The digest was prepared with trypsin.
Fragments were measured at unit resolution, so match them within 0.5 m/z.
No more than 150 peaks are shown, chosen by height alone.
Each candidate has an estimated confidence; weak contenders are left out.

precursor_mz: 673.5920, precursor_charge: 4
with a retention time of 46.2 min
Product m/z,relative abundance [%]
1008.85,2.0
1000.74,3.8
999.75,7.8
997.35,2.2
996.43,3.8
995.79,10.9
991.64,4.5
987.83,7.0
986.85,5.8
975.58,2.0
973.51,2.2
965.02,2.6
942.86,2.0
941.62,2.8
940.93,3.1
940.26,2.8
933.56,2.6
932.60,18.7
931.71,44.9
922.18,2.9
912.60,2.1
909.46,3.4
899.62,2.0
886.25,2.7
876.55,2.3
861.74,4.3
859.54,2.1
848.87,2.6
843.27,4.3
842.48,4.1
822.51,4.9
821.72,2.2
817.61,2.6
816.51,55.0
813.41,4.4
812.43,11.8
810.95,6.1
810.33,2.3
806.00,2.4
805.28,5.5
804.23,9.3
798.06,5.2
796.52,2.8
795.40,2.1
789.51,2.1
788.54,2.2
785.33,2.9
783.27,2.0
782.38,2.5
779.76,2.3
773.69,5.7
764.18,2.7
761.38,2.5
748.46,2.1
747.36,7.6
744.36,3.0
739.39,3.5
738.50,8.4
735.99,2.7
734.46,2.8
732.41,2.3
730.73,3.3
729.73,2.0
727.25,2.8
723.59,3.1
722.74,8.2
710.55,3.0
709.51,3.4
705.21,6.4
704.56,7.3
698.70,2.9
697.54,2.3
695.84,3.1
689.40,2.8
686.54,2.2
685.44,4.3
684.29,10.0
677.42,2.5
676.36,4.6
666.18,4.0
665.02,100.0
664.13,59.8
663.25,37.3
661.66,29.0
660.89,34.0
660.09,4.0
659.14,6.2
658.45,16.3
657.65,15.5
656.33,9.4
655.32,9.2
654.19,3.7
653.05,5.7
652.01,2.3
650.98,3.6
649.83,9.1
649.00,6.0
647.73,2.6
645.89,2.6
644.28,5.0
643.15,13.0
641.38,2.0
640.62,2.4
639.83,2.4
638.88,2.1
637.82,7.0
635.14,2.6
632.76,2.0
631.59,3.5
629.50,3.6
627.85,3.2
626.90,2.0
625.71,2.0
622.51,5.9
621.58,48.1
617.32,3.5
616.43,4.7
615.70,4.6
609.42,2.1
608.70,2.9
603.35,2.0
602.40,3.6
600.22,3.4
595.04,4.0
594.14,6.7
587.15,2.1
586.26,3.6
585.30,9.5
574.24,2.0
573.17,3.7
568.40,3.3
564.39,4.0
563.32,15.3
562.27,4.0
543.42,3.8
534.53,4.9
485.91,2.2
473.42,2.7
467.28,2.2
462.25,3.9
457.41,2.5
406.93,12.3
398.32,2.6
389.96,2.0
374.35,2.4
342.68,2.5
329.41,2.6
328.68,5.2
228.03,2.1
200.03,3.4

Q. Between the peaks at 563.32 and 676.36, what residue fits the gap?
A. The observed gap, 113.04, agrees with the residue mass of leucine or isoleucine (L/I), 113.08.

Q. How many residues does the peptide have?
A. Its length is 24 residues.

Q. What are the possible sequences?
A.
1) NIKDNVQGTDYEKPVNEAITSVEK [99%]

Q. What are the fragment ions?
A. b_7^2+ = 406.93 | y_4 = 462.25 | y_5 = 563.32 | y_5 iso1 = 564.39 | b_5 = 585.30 | b_5 iso1 = 586.26 | a_6 = 656.33 | y_12^2+ = 657.65 | y_6 = 676.36 | y_6 iso1 = 677.42 | b_6 = 684.29 | b_6 iso1 = 685.44 | y_13^2+ = 722.74 | y_14^2+ = 804.23 | b_7 = 812.43 | b_7 iso1 = 813.41 | y_8 = 876.55 | y_17-H2O^2+ = 931.71

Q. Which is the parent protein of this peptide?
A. Protein B (P09879, Streptococcus agalactiae), residues 34 to 57 (not unique: other genes encoding it, 4).